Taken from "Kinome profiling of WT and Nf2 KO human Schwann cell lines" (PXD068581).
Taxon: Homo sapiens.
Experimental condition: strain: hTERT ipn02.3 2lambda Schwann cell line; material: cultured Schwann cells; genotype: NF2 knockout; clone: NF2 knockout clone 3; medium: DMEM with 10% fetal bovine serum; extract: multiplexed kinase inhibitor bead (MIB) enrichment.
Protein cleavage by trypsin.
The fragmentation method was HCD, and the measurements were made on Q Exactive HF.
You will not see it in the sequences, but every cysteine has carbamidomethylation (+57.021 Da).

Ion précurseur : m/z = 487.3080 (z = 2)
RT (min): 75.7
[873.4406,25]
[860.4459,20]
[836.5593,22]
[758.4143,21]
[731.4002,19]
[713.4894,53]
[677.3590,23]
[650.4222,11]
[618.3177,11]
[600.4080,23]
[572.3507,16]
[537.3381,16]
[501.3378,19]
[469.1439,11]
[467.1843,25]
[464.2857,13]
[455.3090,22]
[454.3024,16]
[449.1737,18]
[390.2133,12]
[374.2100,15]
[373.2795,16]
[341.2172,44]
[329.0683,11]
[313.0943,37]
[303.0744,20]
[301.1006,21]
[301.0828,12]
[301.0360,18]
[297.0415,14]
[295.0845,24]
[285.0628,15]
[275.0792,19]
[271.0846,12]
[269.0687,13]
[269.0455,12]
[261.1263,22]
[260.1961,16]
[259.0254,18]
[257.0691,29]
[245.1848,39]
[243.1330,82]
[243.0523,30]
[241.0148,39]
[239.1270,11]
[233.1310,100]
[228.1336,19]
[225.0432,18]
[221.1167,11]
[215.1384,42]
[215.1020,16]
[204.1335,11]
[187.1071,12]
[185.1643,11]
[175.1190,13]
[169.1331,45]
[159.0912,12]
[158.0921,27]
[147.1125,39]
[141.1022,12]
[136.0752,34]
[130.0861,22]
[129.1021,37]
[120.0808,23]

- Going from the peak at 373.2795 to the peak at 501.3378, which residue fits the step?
  The match is glutamine (Q): gap 128.0583, residue mass 128.0586.

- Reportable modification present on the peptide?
  Yes. Modification entry: oxidation on M1.

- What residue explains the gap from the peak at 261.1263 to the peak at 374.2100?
  The gap amounts to 113.0837; the matching residue is leucine or isoleucine (L/I) at residue mass 113.0841.

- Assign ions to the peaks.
  147.11 is y1 +K, 260.20 is y2 +L, 373.28 is y3 +I, 501.34 is y4 +Q, 600.41 is y5 +V, 713.49 is y6 +L, 261.13 is b2 +M(ox)I, 374.21 is b3 +L, 129.10 is y1-H2O, 130.09 is y1-NH3, 537.34 is b5-CH4SO, 650.42 is b6-CH4SO, 233.13 is a2, 455.31 is precursor-CH4SO^2, 341.22 is LVQ internal, 454.30 is ILVQ internal

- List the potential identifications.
  M(ox)ILVQILK
Chance of being right: 0.99

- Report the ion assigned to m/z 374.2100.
  m/z 374.2100 is assigned as b3, that is, the first 3 residues (MIL), charge 1+.

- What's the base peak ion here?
  The peak at m/z 233.1310 belongs to a2, i.e. the first 2 residues (MI), charge 1+, minus CO.

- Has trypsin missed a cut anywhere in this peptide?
  No missed cleavages.

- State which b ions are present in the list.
  b2 and b3.